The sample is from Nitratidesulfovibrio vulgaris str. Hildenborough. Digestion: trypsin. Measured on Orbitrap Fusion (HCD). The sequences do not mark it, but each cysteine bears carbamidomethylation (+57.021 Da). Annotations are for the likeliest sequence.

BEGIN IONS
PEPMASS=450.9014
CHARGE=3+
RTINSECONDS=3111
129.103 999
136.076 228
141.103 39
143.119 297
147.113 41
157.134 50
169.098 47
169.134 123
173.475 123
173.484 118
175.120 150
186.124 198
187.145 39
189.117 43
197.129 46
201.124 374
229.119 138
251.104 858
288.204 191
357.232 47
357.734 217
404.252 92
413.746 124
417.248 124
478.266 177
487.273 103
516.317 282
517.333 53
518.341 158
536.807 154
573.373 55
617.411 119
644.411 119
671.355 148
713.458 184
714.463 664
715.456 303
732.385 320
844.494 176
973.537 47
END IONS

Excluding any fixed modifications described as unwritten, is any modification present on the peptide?
Modifications to report: none.

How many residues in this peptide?
It has 11 residues.

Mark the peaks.
175.12 → y1
288.20 → y2
417.25 → y3
516.32 → y4
644.41 → y5
715.46 → y6
844.49 → y7
973.54 → y8
487.27 → y8++
536.81 → y9++
413.75 → y7-H2O++
478.27 → y8-H2O++
251.10 → a2
136.08 → Imm-Y

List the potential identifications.
  DYVEEAKVELR (0.99)

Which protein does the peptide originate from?
Protein translocase subunit SecE (secE, Q727D3), residues 29 to 39.

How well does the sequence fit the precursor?
The deviation from the calculated m/z of 450.9015 is -0.2 ppm.

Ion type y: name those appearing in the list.
y1, y2, y3, y4, y5, y6, y7, y8 and y9.

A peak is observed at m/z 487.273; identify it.
Peak at m/z 487.273, assigned y8++: the last 8 residues (EEAKVELR), charge 2+.